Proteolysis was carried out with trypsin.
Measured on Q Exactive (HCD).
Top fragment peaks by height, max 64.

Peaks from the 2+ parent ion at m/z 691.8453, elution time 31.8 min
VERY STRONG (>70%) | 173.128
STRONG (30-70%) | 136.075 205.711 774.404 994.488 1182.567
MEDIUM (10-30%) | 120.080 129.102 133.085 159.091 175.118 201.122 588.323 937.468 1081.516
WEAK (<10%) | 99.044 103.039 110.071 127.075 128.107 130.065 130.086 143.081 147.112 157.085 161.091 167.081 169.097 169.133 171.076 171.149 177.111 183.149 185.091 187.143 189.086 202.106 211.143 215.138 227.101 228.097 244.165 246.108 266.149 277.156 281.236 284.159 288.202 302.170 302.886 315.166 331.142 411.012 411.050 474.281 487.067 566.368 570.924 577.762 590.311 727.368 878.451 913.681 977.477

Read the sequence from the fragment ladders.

The precursor has m/z 691.8453 and charge 2+, which gives a neutral mass of 1381.676 Da.

Series: y; read from: C-terminus; start: water plus a proton (19.018):
y1 175.118: +156.100 = R
y2 288.202: +113.084 = L/I
y3 474.281: +186.079 = W
y4 588.323: +114.042 = N
y5 774.404: +186.081 = W
y6 937.468: +163.064 = Y
y7 994.488: +57.020 = G
y8 1081.516: +87.028 = S
y9 1182.567: +101.051 = T
From: last y ion; to: whole peptide (MH+); difference: 200.12 = a gap that may be L/I + S, or T + V (this step gives no order)

We read the b series from the N-terminus, starting from a proton (1.007):
b2 201.122: +200.115 = a gap that may be L/I + S, or T + V (this step gives no order)
b3 302.170: +101.048 = T

Partial sequence: <200.115>TSGYWNWLR. L stands for leucine or isoleucine, which have the same mass.

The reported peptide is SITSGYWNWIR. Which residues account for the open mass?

200.115: SI, 200.116 by calculation
Calculated mass 1381.678 Da; observed 1381.676 Da.

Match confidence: 99%
What each peak is:
| m/z | ion |
|---|---|
| 175.12 | y1 |
| 288.20 | y2 |
| 474.28 | y3 |
| 588.32 | y4 |
| 774.40 | y5 |
| 937.47 | y6 |
| 994.49 | y7 |
| 1081.52 | y8 |
| 1182.57 | y9 |
| 201.12 | b2 |
| 302.17 | b3 |
| 284.16 | b3-H2O |
| 173.13 | a2 |
| 161.09 | internal-TS-CO |
| 171.08 | internal-TS-H2O |
| 187.14 | internal-IT-CO |
| 189.09 | internal-TS |
| 215.14 | internal-IT |
| 228.10 | internal-TSG-H2O |
| 246.11 | internal-TSG |
| 136.08 | immonium Y |
| 159.09 | immonium W |